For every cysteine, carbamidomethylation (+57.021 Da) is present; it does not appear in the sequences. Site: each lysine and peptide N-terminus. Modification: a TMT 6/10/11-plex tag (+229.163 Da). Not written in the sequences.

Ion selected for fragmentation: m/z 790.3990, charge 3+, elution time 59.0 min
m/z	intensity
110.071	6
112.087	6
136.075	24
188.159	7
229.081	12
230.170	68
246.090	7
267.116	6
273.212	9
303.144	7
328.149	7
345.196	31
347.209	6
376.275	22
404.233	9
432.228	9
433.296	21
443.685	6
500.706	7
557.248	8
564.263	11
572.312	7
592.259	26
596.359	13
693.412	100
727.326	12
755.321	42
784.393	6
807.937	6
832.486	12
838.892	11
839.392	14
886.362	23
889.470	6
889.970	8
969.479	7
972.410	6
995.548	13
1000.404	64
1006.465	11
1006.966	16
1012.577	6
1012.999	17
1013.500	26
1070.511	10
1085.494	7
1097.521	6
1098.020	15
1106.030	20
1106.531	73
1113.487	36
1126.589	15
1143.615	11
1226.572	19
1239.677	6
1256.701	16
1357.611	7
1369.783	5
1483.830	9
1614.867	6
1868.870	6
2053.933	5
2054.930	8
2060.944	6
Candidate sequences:
#1 DSCYMNIIMYRPYGK, 0.99
Mods: only the fixed ones | Elemental formula: C100[13C]8H167N23[15N]2O28S3 | Monoisotopic mass: 2368.1784 Da | Error: -1.3 ppm | Share of listed intensity explained: 75% | Bond coverage: 13 of 14 | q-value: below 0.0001 | Protein: L-gulonolactone oxidase (Gulo, P58710) | Protein's organism: Mus musculus
Explained peaks: {"112.087": "imm R-NH3", "136.075": "imm Y", "230.170": "intact tag", "246.090": "MN internal", "345.196": "b1", "347.209": "y4^2", "376.275": "y1", "404.233": "a2", "432.228": "b2", "433.296": "y2", "564.263": "a3", "572.312": "y7^2", "592.259": "b3", "596.359": "y3", "693.412": "y4", "727.326": "a4", "755.321": "b4", "784.393": "precursor-H2O^3", "807.937": "y11^2", "832.486": "y5-NH3", "838.892": "b11^2", "839.392": "b11^2 M+1", "886.362": "b5", "889.470": "y12^2", "889.970": "y12^2 M+1", "969.479": "y13^2", "972.410": "a6", "995.548": "y6-NH3", "1000.404": "b6", "1012.577": "y6", "1012.999": "y14^2", "1013.500": "y14^2 M+1", "1085.494": "a7", "1113.487": "b7", "1126.589": "y7-NH3", "1143.615": "y7", "1226.572": "b8", "1239.677": "y8-NH3", "1256.701": "y8", "1357.611": "b9", "1369.783": "y9", "1483.830": "y10", "1614.867": "y11"}

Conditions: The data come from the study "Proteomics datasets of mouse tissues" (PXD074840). Biological source: Mus musculus. Sample details: strain: C57BL/6N; sex: male and female mixed in TMT set. Digestion was done with trypsin. These are HCD spectra acquired on Orbitrap Exploris 240.